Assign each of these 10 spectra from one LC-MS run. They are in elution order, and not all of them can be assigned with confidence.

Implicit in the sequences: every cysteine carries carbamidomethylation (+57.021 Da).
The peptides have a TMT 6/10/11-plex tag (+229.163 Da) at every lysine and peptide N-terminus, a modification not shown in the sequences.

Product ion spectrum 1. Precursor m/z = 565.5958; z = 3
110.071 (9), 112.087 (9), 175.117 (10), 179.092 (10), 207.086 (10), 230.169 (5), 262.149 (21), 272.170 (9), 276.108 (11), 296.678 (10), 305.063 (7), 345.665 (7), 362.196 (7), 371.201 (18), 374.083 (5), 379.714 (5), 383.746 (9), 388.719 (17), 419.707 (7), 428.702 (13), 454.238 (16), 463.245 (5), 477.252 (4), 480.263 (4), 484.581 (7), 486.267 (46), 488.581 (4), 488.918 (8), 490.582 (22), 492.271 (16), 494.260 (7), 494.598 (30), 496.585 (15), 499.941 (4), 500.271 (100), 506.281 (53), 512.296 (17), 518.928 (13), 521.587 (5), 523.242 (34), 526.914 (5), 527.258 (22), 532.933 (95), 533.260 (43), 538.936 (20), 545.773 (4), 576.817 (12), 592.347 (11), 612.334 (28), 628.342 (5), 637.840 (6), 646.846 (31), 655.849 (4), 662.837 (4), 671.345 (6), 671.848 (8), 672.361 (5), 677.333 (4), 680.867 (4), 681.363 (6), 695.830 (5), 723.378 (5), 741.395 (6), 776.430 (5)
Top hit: HRS[+79.9663]PS[+79.9663]PPRESR
Probability correct: 0.40
Marked peaks: 110.071 is H immonium, 112.087 is R-NH3 immonium, 175.117 is y1, 230.169 is tag ion, 262.149 is y2, 296.678 is b3-H3PO4++, 345.665 is b3++, 362.196 is y6-H2O++, 371.201 is y6++, 428.702 is b5-H3PO4++, 454.238 is y8-H3PO4++, 532.933 is prec-H3PO4+++, 592.347 is b3-H3PO4, 723.378 is y6-H2O, 741.395 is y6

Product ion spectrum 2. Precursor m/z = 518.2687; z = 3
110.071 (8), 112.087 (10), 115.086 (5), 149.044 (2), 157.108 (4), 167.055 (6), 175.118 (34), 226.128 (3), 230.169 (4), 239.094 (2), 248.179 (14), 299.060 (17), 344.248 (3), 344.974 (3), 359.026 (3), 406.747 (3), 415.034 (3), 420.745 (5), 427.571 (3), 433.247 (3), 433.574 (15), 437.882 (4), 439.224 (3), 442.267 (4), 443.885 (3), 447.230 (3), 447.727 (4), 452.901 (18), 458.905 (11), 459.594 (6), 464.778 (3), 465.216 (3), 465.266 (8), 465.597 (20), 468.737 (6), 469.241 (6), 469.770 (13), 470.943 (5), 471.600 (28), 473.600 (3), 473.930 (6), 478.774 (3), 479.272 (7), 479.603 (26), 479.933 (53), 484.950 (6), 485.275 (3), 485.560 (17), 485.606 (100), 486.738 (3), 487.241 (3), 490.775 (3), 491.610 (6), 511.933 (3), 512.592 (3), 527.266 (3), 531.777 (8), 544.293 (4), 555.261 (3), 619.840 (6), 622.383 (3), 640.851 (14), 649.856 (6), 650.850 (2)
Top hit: RPGVNSAS[+79.9663]GSRR
Probability correct: 0.30
Also possible: RPGVNSASGS[+79.9663]RR, 0.30
The doubt is over which residue is modified.
Marked peaks (best match): 112.087 is R-NH3 immonium, 157.108 is y1-H2O, 175.118 is y1, 230.169 is tag ion, 420.745 is b6++, 485.606 is prec-H3PO4+++, 490.775 is b8-H3PO4++, 512.592 is prec-NH3+++, 544.293 is y5-H3PO4, 622.383 is b4-NH3, 640.851 is b11-H3PO4++

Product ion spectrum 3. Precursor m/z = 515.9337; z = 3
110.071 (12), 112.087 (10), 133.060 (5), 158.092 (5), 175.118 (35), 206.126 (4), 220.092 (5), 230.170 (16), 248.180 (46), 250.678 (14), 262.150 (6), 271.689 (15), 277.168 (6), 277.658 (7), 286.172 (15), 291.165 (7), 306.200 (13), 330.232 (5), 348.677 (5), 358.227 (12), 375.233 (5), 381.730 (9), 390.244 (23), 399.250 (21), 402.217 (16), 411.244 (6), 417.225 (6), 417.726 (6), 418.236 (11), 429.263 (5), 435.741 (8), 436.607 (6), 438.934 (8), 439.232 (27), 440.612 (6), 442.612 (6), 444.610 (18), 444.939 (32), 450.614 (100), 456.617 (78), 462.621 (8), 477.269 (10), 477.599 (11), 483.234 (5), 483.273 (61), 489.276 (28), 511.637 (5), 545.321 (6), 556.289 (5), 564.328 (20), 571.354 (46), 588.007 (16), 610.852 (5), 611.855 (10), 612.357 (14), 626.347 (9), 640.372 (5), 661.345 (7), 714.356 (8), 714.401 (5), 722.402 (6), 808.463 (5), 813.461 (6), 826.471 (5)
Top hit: RRS[+79.9663]VS[+79.9663]PVISR
Probability correct: 0.95
Modified residues: phosphorylation on S3 and phosphorylation on S5 | Molecular formula: C56[13C]4H111N20[15N]O22P2 | Bonds covered: 5 of 9 | Taxon: Danio rerio
Marked peaks: 112.087 is R-NH3 immonium, 158.092 is y1-NH3, 175.118 is y1, 230.170 is tag ion, 262.150 is y2, 271.689 is b2++, 306.200 is b3-H3PO4++, 375.233 is y3, 439.232 is b5-H3PO4++, 483.273 is prec-H3PO4+++, 571.354 is y5, 640.372 is y6-H3PO4

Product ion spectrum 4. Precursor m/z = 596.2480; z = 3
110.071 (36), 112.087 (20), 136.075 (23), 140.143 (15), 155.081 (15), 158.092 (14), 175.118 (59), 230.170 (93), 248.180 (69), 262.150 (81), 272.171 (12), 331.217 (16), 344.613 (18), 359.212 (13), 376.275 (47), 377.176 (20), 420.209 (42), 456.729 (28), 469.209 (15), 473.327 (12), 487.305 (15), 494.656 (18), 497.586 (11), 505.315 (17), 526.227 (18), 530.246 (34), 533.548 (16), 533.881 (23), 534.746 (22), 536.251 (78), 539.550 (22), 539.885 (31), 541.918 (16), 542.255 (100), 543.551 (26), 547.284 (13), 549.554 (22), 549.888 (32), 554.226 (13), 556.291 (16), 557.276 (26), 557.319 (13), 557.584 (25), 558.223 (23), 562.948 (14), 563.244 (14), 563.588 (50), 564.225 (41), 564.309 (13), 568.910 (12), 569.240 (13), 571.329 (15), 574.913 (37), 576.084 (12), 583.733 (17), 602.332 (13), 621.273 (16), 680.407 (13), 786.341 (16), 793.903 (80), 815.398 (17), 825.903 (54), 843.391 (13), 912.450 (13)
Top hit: none found

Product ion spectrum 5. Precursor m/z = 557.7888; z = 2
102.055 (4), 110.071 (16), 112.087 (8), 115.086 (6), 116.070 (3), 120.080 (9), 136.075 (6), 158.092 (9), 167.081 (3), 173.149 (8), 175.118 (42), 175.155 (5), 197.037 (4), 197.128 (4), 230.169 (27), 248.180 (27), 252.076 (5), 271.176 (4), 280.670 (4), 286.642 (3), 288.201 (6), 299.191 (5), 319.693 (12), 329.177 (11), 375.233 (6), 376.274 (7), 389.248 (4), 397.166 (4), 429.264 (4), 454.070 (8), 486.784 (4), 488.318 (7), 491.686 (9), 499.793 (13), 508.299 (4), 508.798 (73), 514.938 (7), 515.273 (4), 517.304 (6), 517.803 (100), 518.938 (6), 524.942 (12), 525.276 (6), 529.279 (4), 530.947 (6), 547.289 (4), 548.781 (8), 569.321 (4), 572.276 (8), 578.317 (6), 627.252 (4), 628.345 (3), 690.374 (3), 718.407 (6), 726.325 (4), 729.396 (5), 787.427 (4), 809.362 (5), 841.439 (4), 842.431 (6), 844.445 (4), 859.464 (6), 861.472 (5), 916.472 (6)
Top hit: T[+79.9663]SEVTLR
Probability correct: 0.30
Also possible: TS[+79.9663]EVTLR, 0.25
The doubt is over which residue is modified.
Marked peaks (best match): 102.055 is E immonium, 112.087 is R-NH3 immonium, 158.092 is y1-NH3, 175.118 is y1, 230.169 is tag ion, 271.176 is y2-NH3, 288.201 is y2, 389.248 is y3, 488.318 is y4, 508.798 is prec-H3PO4++, 529.279 is b3-H3PO4, 548.781 is prec-H2O++, 627.252 is b3, 628.345 is b4-H3PO4, 726.325 is b4, 729.396 is b5-H3PO4, 809.362 is b5-H2O

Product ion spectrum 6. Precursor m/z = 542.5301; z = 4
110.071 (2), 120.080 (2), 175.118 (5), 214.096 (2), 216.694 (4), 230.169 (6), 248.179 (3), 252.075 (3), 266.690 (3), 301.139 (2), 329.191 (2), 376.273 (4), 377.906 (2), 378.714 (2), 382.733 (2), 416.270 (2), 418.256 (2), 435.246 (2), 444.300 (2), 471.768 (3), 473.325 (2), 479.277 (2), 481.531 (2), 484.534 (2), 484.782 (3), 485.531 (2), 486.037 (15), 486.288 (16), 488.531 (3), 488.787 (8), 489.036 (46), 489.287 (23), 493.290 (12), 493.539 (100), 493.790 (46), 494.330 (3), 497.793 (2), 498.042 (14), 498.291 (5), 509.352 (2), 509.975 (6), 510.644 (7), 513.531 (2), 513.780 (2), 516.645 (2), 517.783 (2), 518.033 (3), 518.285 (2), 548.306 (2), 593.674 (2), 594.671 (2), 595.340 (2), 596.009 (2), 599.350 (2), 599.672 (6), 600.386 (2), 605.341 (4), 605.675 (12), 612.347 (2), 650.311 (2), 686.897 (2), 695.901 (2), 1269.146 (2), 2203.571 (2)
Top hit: no confident match

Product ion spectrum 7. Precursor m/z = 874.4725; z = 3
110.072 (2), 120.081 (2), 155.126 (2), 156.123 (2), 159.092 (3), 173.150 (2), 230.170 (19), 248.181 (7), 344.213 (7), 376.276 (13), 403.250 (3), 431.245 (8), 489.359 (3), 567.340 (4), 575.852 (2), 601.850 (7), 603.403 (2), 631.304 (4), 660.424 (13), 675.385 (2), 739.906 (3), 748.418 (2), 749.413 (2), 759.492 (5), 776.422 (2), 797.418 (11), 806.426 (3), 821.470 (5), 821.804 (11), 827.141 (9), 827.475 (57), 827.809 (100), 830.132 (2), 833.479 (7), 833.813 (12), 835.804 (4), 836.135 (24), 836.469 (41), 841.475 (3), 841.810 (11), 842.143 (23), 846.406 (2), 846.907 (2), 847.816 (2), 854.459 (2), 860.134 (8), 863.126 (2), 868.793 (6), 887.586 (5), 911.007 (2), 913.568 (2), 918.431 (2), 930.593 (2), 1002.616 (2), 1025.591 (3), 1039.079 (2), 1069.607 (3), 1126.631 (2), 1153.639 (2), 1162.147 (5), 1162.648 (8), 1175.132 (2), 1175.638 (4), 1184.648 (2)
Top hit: M[+15.9949]RAAVITGAVLS[+79.9663]TIHIVMAWR
Probability correct: 0.45
Also possible: NVLMRT[+79.9663]NIGVGMVERHQK via the M+1 peak, 0.10; M[+15.9949]RAAVIT[+79.9663]GAVLSTIHIVMAWR, 0.10
Marked peaks (best match): 110.072 is H immonium, 159.092 is W immonium, 230.170 is tag ion, 675.385 is b4, 739.906 is y13-H3PO4++, 841.810 is prec-H3PO4+++, 842.143 is prec-H3PO4+++ 13C, 868.793 is prec-NH3+++, 1025.591 is y8, 1126.631 is y9

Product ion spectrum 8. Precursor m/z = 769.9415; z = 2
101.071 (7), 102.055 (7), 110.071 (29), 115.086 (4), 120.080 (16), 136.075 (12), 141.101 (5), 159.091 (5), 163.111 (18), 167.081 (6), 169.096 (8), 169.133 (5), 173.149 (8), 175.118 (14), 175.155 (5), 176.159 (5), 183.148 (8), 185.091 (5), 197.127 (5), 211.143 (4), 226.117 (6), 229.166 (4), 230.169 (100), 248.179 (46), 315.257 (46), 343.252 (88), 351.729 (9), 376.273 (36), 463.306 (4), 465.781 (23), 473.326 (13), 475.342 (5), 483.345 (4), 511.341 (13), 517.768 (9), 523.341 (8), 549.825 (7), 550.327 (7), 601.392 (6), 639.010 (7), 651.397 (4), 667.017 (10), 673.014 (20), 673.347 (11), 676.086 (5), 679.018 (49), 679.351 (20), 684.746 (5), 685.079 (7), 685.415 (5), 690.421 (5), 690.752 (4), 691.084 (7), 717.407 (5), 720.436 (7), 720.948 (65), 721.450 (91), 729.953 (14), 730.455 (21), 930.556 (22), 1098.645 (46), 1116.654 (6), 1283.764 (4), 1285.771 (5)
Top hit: IPAPIS[+79.9663]QFK
Probability correct: 0.85
Modified residues: phosphorylation on S6 | Molecular formula: C64[13C]8H118N13[15N]2O19P | Bonds covered: 5 of 8 | Taxon: Danio rerio
Marked peaks: 101.071 is Q immonium, 120.080 is F immonium, 230.169 is tag ion, 315.257 is a1, 343.252 is b1, 376.273 is y1, 465.781 is y6-H3PO4++, 483.345 is a3, 511.341 is b3, 523.341 is y2, 549.825 is y8-H3PO4++, 550.327 is y8-H3PO4++ 13C, 651.397 is y3, 720.948 is prec-H3PO4++, 721.450 is prec-H3PO4++ 13C, 930.556 is y6-H3PO4, 1098.645 is y8-H3PO4

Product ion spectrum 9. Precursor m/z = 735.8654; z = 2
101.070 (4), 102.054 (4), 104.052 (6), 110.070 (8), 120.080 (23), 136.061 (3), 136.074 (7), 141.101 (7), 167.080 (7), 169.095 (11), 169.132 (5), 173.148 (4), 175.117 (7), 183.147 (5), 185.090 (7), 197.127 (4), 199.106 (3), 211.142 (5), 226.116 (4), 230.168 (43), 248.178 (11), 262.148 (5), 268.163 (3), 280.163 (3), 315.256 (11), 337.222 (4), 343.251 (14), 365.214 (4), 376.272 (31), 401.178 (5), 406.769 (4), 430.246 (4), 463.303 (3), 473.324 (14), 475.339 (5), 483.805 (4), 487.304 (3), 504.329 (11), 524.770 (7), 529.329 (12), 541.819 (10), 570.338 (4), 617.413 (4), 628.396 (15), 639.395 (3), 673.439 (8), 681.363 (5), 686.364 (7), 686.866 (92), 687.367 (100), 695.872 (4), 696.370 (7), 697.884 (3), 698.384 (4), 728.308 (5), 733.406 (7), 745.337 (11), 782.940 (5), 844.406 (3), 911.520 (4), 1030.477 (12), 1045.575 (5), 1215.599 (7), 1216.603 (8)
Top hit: IWVPWMS[+79.9663]SR
Probability correct: 0.65
Marked peaks: 104.052 is M immonium, 175.117 is y1, 230.168 is tag ion, 262.148 is y2, 315.256 is a1, 343.251 is b1, 529.329 is b2, 628.396 is b3, 686.866 is prec-H3PO4++, 687.367 is prec-H3PO4++ 13C, 745.337 is y6-H3PO4, 844.406 is y7-H3PO4, 911.520 is b5, 1030.477 is y8-H3PO4

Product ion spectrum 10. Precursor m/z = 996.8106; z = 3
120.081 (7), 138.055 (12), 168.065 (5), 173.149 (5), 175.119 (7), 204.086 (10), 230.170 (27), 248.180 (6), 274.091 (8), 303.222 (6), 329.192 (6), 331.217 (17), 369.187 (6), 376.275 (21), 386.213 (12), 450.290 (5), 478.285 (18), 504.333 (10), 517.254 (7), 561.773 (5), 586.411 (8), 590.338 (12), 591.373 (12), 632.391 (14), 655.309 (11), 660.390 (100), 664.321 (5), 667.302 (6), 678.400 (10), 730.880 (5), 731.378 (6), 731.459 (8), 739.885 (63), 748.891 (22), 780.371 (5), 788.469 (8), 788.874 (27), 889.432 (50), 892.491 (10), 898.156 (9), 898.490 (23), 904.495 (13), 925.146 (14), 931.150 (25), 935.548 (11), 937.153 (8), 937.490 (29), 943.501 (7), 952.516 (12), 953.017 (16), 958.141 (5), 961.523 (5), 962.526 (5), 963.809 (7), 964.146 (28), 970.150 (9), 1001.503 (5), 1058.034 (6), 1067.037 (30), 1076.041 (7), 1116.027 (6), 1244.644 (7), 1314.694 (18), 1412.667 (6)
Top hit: TFLS[+79.9663]PPTLMDGPPRLS[+79.9663]PQFMGPGR
Probability correct: 0.90
Modified residues: phosphorylation on S4 and phosphorylation on S16 | Molecular formula: C125[13C]4H205N32[15N]O40P2S2 | Bonds covered: 11 of 23 | Taxon: Danio rerio
Marked peaks: 120.081 is F immonium, 175.119 is y1, 230.170 is tag ion, 303.222 is a1, 329.192 is y3, 331.217 is b1, 369.187 is y4-NH3, 386.213 is y4, 450.290 is a2, 478.285 is b2, 517.254 is y5, 591.373 is b3, 655.309 is int PPTLMD, 660.390 is b4-H3PO4, 664.321 is y6, 739.885 is y14-H3PO4++, 788.874 is y14++, 889.432 is y8, 964.146 is prec-H3PO4+++, 1001.503 is b16-H3PO4++, 1067.037 is y20-H3PO4++, 1116.027 is y20++, 1314.694 is b10-H3PO4, 1412.667 is b10

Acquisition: The sample material stems from Danio rerio. The study asks how loss of the fatty acid elongase elovl6 rewires lipid and glucose metabolism in zebrafish liver. Livers of wild-type and elovl6 knockout fish (three fish pooled per sample, three samples per genotype) were analysed by transcriptomics, TMT proteomics and TMT phosphoproteomics. These runs are high-pH fractions of one TMT-labelled, phosphopeptide-enriched pool holding both genotypes. Liver lysis in 8 M urea, trypsin digestion, TMT labelling and pooling, high-pH reverse-phase fractionation into 6 fractions, IMAC phosphopeptide enrichment; nanoLC (EASY-nLC 1000) Q Exactive Plus DDA, HCD. Experimental condition: material: liver; extract: IMAC phosphopeptide enrichment; tmt mix: wild type and elovl6 knockout livers. Proteins were digested with trypsin. Acquisition details: instrument Q Exactive Plus, fragmentation HCD.